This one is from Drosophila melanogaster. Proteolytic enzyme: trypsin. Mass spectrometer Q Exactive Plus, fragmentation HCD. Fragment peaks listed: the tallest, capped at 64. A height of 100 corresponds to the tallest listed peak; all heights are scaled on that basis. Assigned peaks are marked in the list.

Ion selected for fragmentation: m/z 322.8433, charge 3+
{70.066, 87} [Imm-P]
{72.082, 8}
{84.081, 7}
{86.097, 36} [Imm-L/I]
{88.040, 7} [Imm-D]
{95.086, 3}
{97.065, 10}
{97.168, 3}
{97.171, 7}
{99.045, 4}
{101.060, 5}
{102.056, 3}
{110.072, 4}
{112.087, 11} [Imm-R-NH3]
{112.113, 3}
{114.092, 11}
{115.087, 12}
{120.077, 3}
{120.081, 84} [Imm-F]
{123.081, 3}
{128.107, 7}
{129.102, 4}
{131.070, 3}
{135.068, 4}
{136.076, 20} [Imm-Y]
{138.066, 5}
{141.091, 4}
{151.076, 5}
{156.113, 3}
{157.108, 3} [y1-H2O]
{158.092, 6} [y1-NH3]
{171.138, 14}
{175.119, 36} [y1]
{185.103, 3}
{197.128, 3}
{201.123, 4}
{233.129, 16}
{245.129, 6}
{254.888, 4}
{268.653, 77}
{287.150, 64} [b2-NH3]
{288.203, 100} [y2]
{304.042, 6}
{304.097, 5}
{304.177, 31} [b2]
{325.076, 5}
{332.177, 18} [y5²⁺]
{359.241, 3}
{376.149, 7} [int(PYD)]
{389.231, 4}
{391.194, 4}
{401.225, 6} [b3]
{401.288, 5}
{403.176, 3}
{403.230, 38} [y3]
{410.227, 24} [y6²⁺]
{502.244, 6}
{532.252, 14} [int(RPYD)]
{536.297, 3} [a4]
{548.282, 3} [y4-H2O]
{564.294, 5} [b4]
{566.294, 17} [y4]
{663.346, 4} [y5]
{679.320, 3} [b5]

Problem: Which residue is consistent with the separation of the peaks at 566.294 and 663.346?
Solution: A gap of 97.052 fits proline (P), residue mass 97.053.

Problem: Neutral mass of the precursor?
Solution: (m/z − 1.00728) × 3 = 965.508 Da.

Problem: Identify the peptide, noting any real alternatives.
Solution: FRPYDLR - 99%